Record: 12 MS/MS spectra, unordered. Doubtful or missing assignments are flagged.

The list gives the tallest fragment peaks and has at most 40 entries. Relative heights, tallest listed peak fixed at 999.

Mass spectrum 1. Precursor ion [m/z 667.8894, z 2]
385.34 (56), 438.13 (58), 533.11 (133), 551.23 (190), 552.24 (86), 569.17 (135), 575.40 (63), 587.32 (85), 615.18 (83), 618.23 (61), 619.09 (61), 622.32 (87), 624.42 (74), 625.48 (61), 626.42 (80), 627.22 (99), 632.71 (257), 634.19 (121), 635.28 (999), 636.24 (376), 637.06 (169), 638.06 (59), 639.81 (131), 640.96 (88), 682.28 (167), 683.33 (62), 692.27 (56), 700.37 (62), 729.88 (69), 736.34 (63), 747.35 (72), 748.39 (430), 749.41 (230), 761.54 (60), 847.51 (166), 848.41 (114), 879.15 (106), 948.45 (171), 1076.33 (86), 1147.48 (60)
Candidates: {"TATITVLPQQPR(+10)": "90%"}
Molecular formula: C52[13C]6H101N13[15N]4O18 | Monoisotopic mass: 1333.7593 Da | Error: +3.7 ppm | Share of listed intensity explained: 52%
Peak annotations: 635.28 = y5, 748.39 = y6, 847.51 = y7, 948.45 = y8, 587.32 = b6, 700.37 = b7, 618.23 = y5-NH3, 682.28 = b7-H2O, 636.24 = y5 isotope, 683.33 = b7-H2O isotope, 749.41 = y6 isotope, 848.41 = y7 isotope

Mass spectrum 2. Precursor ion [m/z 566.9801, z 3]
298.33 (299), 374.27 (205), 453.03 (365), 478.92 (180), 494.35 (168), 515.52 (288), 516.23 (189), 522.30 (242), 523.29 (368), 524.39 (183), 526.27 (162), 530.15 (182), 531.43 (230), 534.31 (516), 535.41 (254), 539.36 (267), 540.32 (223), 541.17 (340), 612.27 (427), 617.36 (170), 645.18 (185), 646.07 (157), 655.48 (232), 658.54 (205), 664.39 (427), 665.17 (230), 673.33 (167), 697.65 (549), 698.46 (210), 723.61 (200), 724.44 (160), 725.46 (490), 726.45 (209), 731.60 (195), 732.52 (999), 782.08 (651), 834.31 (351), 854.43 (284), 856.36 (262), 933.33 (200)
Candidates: {"K(+8)VTEENK(+8)ELANELR(+10)": "99%"}
Molecular formula: C52[13C]18H121N13[15N]8O26 | Monoisotopic mass: 1697.9158 Da | Error: +1.6 ppm | Share of listed intensity explained: 35%
Peak annotations: 541.17 = y4, 612.27 = y5, 725.46 = y6, 854.43 = y7, 617.36 = y10^2+, 732.52 = y12^2+, 782.08 = y13^2+, 478.92 = b8-H2O^2+, 298.33 = y2 or b5^2+, 726.45 = y6 isotope

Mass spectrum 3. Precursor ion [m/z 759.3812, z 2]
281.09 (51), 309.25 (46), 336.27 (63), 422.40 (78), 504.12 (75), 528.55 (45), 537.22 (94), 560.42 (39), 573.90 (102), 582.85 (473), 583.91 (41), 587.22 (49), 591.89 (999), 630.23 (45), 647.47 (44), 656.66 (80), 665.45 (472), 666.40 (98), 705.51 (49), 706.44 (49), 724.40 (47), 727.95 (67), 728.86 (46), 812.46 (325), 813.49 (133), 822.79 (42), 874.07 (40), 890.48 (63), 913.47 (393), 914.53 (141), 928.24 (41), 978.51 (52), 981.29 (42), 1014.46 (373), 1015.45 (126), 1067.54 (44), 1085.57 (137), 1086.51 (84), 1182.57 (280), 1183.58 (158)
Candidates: {"MGFPATTFQDIQR(+6)": "99%"}
Molecular formula: C61[13C]6H102N18O20S | Monoisotopic mass: 1516.7440 Da | Error: +2.5 ppm | Share of listed intensity explained: 85%
Peak annotations: 309.25 = y2, 422.40 = y3, 537.22 = y4, 665.45 = y5, 812.46 = y6, 913.47 = y7, 1014.46 = y8, 1085.57 = y9, 1182.57 = y10, 591.89 = y10^2+, 336.27 = b3, 504.12 = b5, 706.44 = b7, 981.29 = b9, 647.47 = y5-H2O, 1067.54 = y9-H2O, 582.85 = y10-H2O^2+, 587.22 = b6-H2O, 666.40 = y5 isotope, 813.49 = y6 isotope, 914.53 = y7 isotope, 1015.45 = y8 isotope, 1086.51 = y9 isotope, 1183.58 = y10 isotope

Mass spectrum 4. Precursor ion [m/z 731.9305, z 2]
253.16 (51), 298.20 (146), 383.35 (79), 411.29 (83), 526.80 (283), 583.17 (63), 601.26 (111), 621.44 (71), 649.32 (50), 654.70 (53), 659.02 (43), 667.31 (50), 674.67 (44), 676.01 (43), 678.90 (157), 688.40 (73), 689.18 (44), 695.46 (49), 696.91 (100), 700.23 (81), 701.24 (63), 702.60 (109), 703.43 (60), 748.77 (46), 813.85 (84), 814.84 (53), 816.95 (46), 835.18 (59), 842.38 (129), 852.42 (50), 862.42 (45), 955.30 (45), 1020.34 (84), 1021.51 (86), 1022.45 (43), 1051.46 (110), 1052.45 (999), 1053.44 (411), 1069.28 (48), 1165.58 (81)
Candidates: {"IALLPLLQAETDR(+10)": "90%"}
Molecular formula: C59[13C]6H113N13[15N]4O20 | Monoisotopic mass: 1461.8430 Da | Error: +2.3 ppm | Share of listed intensity explained: 56%
Peak annotations: 601.26 = y5, 842.38 = y7, 1052.45 = y9, 526.80 = y9^2+, 1165.58 = y10, 298.20 = b3, 411.29 = b4, 621.44 = b6, 862.42 = b8, 383.35 = a4, 1053.44 = y9 isotope

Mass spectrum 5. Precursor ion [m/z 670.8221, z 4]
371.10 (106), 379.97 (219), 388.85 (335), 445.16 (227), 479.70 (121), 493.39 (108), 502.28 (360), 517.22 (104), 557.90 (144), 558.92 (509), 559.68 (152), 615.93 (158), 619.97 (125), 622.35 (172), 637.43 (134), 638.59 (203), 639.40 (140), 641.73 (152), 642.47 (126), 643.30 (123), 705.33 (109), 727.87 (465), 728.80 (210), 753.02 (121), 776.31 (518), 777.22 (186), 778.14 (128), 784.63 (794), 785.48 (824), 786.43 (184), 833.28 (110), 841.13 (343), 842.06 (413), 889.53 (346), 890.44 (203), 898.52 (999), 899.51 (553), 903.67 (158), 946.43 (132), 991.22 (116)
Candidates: {"HHNQSTAINLNNPESQSM(ox)HLETR(+6)": "90%"}
Molecular formula: C102[13C]6H172N38O40S | Monoisotopic mass: 2679.2515 Da | Error: +2.9 ppm | Share of listed intensity explained: 30%
Peak annotations: 517.22 = b4, 705.33 = b6, 776.31 = b7, 388.85 = b7^2+, 889.53 = b8, 445.16 = b8^2+, 502.28 = b9^2+, 558.92 = b10^2+, 615.93 = b11^2+, 371.10 = b3-H2O, 777.22 = b7 isotope, 890.44 = b8 isotope

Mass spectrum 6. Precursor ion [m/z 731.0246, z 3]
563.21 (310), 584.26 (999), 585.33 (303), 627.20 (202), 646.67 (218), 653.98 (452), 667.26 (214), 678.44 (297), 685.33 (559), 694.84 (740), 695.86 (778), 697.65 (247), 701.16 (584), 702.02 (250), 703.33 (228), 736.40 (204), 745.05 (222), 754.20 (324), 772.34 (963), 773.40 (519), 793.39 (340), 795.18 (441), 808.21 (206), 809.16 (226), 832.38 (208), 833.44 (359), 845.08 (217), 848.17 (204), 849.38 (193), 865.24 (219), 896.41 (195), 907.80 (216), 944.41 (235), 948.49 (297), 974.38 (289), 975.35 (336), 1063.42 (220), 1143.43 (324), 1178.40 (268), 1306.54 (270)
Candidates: {"DTC(cam)YSPK(+8)PSVYLSTPSSASK(+8)": "90%"}
Molecular formula: C82[13C]12H147N19[15N]4O34S | Monoisotopic mass: 2190.0485 Da | Error: +1.6 ppm | Share of listed intensity explained: 48%
Peak annotations: 584.26 = y6, 685.33 = y7, 772.34 = y8, 907.80 = y17^2+, 627.20 = b5, 1143.43 = b10, 1306.54 = b11, 653.98 = b11^2+, 754.20 = b13^2+, 896.41 = b16^2+, 975.35 = b18^2+, 667.26 = y7-H2O, 563.21 = b10-H2O^2+, 745.05 = b13-H2O^2+, 832.38 = a7, 585.33 = y6 isotope, 773.40 = y8 isotope

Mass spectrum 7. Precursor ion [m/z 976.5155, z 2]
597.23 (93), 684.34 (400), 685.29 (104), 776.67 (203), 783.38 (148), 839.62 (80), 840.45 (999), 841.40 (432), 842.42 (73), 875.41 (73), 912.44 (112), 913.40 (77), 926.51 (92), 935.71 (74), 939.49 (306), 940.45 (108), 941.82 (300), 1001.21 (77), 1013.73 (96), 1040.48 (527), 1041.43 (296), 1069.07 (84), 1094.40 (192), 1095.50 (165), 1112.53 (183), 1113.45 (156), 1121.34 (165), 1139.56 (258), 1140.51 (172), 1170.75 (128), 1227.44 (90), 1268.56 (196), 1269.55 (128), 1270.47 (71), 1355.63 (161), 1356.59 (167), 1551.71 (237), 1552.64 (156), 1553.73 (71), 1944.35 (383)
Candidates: {"AAEEPVSEVTVGVSVLAER(+10)": "99%"}
Molecular formula: C77[13C]6H140N18[15N]4O31 | Monoisotopic mass: 1951.0138 Da | Error: +1.4 ppm | Share of listed intensity explained: 73%
Peak annotations: 684.34 = y6, 783.38 = y7, 840.45 = y8, 939.49 = y9, 1040.48 = y10, 1139.56 = y11, 1551.71 = y15, 776.67 = y15^2+, 912.44 = b9, 1112.53 = b11, 1094.40 = b11-H2O, 597.23 = b6 or y5, 1268.56 = b13 or y12, 1355.63 = y13 or b14, 685.29 = y6 isotope, 841.40 = y8 isotope, 913.40 = b9 isotope, 940.45 = y9 isotope, 1041.43 = y10 isotope, 1095.50 = b11-H2O isotope, 1113.45 = b11 isotope, 1140.51 = y11 isotope, 1552.64 = y15 isotope

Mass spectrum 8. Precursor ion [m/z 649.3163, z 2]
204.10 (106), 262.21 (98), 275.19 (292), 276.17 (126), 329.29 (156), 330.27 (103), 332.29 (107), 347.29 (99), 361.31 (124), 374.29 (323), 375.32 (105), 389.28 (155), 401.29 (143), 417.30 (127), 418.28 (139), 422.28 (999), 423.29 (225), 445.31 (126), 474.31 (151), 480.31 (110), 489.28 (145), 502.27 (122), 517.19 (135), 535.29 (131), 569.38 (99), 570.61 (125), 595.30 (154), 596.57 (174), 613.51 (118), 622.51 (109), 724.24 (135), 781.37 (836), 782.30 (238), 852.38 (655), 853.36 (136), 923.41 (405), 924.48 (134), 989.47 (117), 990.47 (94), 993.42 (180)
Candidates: {"FGGLAAGEDNGQR(+6)": "99%"}
Molecular formula: C47[13C]6H82N18O20 | Monoisotopic mass: 1296.6154 Da | Error: +2.0 ppm | Share of listed intensity explained: 43%
Peak annotations: 480.31 = y4, 595.30 = y5, 724.24 = y6, 781.37 = y7, 852.38 = y8, 923.41 = y9, 262.21 = b3, 517.19 = b6, 989.47 = b11, 347.29 = a4, 489.28 = a6, 782.30 = y7 isotope, 853.36 = y8 isotope, 924.48 = y9 isotope, 990.47 = b11 isotope

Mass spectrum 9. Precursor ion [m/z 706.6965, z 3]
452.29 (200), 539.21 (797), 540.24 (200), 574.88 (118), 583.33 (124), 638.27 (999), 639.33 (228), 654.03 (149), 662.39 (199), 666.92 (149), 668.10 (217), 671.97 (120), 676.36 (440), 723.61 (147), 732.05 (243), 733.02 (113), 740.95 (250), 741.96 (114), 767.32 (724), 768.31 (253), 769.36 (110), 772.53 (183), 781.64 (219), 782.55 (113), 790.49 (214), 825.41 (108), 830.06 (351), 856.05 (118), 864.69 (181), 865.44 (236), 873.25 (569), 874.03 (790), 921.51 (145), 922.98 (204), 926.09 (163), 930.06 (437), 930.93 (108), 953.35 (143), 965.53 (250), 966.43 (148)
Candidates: {"TSALSDETK(+4)NNWEVSALSR(+6)": "99%"}
Molecular formula: C82[13C]6H138[2H]4N26O34 | Monoisotopic mass: 2117.0634 Da | Error: +2.0 ppm | Share of listed intensity explained: 62%
Peak annotations: 452.29 = y4, 539.21 = y5, 638.27 = y6, 767.32 = y7, 953.35 = y8, 772.53 = y13^2+, 830.06 = y14^2+, 873.25 = y15^2+, 930.06 = y16^2+, 965.53 = y17^2+, 583.33 = b11^2+, 676.36 = b12^2+, 740.95 = b13^2+, 790.49 = b14^2+, 926.09 = b17^2+, 540.24 = y5 isotope, 639.33 = y6 isotope, 768.31 = y7 isotope

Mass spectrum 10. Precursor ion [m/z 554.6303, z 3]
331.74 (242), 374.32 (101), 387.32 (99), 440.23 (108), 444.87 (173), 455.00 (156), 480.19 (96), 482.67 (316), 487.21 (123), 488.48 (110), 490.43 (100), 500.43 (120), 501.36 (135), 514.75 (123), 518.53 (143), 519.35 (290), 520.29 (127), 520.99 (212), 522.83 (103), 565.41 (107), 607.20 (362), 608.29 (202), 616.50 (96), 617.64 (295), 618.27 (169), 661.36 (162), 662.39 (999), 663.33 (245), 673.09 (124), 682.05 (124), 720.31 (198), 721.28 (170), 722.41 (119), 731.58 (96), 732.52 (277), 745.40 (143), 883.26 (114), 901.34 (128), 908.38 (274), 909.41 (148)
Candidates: {"TPTQTNGSNVPFK(+8)PR(+10)": "80%", "anything else": "20%"}
Peak annotations: 565.41 = y4, 662.39 = y5, 732.52 = y13^2+, 901.34 = b9, 682.05 = y12^2+ or b13-H2O^2+, 663.33 = y5 isotope

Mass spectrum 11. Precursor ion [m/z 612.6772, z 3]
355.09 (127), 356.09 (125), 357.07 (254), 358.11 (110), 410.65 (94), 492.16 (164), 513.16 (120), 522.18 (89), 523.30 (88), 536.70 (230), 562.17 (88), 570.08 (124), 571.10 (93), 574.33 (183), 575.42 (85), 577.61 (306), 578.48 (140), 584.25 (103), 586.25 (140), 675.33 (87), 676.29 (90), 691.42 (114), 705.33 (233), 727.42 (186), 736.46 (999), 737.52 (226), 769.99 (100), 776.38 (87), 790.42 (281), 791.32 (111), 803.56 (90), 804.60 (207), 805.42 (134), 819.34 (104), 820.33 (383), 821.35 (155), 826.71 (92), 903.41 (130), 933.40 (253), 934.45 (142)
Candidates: {"DIK(+8)PDNVLLDVNGHIR(+10)": "99%"}
Molecular formula: C67[13C]12H132N18[15N]6O25 | Monoisotopic mass: 1835.0020 Da | Error: +4.2 ppm | Share of listed intensity explained: 49%
Peak annotations: 492.16 = y4, 705.33 = y6, 820.33 = y7, 933.40 = y8, 736.46 = y13^2+, 804.60 = y14^2+, 691.42 = b6, 790.42 = b7, 903.41 = b8, 769.99 = b14^2+, 826.71 = b15^2+, 791.32 = b7 isotope, 821.35 = y7 isotope, 934.45 = y8 isotope

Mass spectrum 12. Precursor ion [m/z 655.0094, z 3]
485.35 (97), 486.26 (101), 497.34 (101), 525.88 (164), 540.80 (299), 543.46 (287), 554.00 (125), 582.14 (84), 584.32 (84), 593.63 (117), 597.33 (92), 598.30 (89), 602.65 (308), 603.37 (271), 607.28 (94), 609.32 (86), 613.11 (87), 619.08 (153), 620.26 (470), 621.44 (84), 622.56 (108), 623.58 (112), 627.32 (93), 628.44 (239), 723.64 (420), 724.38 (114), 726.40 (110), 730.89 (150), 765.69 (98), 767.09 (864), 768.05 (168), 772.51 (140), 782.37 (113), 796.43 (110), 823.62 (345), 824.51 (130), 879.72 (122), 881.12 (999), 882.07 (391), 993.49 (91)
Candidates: {"TTDLSIQPHSADLTVQAR(+10)": "99%"}
Molecular formula: C76[13C]6H137N21[15N]4O30 | Monoisotopic mass: 1962.0046 Da | Error: +0.9 ppm | Share of listed intensity explained: 43%
Peak annotations: 584.32 = y5, 602.65 = y11^2+, 723.64 = y13^2+, 767.09 = y14^2+, 823.62 = y15^2+, 881.12 = y16^2+, 993.49 = b9, 497.34 = b9^2+, 540.80 = b10^2+

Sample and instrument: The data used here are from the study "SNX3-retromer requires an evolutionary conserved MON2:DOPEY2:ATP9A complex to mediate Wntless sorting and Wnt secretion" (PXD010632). Source organism: Homo sapiens. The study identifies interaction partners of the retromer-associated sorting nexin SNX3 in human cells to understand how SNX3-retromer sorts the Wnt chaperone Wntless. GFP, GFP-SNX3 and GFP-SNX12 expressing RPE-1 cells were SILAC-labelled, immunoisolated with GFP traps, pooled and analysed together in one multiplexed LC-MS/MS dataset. Conditions of this sample: strain: RPE-1; material: cell lysate; extract: GFP nanotrap immunoprecipitation; silac channels: GFP (light), GFP-SNX3 (medium), GFP-SNX12 (heavy). Peptides were produced with trypsin as the protease. The mass spectrometer used was LTQ Orbitrap Velos, with CID as the fragmentation method. Fragments were measured at unit resolution, so match them within 0.5 m/z.